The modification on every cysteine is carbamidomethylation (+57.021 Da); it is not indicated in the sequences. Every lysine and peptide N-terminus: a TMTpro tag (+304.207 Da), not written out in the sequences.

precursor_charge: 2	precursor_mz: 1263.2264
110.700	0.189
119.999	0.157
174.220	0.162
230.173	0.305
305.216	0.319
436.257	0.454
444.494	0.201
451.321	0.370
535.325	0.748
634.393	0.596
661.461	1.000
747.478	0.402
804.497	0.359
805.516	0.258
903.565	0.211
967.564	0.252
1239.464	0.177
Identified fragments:
m/z 451.32: y1
m/z 661.46: y3
m/z 903.57: y6
m/z 436.26: b1
m/z 535.33: b2
m/z 634.39: b3
m/z 747.48: b4
m/z 804.50: b5
m/z 967.56: b6
m/z 305.22: tag ion
Matches:
  MVVLGYINEAIDAGNPLK (confidence 0.99)
Mods: only the fixed ones
Chemical formula: C102[13C]14H191N23[15N]4O32S
Calculated mass: 2524.4220 Da
Error: +6.4 ppm
Intensity explained: 76%
Cleavages seen: 9 of 17
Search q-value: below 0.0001
Observed mass: 2524.438 Da

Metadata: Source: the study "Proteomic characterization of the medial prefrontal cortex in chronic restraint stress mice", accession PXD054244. Sampled organism(s): Mus musculus. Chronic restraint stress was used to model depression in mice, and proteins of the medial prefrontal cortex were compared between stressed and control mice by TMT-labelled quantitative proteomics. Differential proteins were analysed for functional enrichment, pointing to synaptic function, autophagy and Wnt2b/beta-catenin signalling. The sample: material: medial prefrontal cortex. Proteolysis: trypsin. Instrument used: Orbitrap Fusion Lumos.